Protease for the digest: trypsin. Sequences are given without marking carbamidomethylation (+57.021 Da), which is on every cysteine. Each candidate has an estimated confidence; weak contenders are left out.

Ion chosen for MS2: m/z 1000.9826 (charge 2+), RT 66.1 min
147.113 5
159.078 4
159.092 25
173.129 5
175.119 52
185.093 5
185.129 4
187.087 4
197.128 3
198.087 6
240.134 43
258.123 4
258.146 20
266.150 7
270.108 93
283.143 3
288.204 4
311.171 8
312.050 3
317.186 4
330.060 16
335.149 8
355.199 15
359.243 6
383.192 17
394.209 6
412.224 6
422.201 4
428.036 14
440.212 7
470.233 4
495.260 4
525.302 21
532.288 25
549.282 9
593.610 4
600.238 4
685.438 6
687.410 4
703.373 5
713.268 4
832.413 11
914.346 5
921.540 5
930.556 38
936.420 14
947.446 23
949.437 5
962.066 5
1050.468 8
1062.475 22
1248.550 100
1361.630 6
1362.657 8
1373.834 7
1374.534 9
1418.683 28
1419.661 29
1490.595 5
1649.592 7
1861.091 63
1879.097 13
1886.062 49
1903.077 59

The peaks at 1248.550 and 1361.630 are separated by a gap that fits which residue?
Spacing 113.080 -> leucine or isoleucine (L/I), residue mass 113.084.

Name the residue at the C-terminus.
Residue: arginine (R).

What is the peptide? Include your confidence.
ISPGDLGLWDDETENALR - secure, 98%

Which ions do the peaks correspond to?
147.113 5 ?
159.078 4 ?
159.092 25 imm. W
173.129 5 a2
175.119 52 y1
185.093 5 ?
185.129 4 ?
187.087 4 ?
197.128 3 ?
198.087 6 ?
240.134 43 ?
258.123 4 ?
258.146 20 ?
266.150 7 ?
270.108 93 internal PGD
283.143 3 ?
288.204 4 y2
311.171 8 ?
312.050 3 ?
317.186 4 ?
330.060 16 ?
335.149 8 ?
355.199 15 b4
359.243 6 y3
383.192 17 internal PGDL
394.209 6 ?
412.224 6 ?
422.201 4 ?
428.036 14 ?
440.212 7 internal PGDLG
470.233 4 b5
495.260 4 ?
525.302 21 ?
532.288 25 ?
549.282 9 ?
593.610 4 ?
600.238 4 ?
685.438 6 ?
687.410 4 ?
703.373 5 y6
713.268 4 ?
832.413 11 y7
914.346 5 ?
921.540 5 ?
930.556 38 ?
936.420 14 ?
947.446 23 y8
949.437 5 ?
962.066 5 ?
1050.468 8 ?
1062.475 22 y9
1248.550 100 y10
1361.630 6 y11
1362.657 8 ?
1373.834 7 ?
1374.534 9 ?
1418.683 28 y12
1419.661 29 ?
1490.595 5 ?
1649.592 7 ?
1861.091 63 ?
1879.097 13 ?
1886.062 49 ?
1903.077 59 ?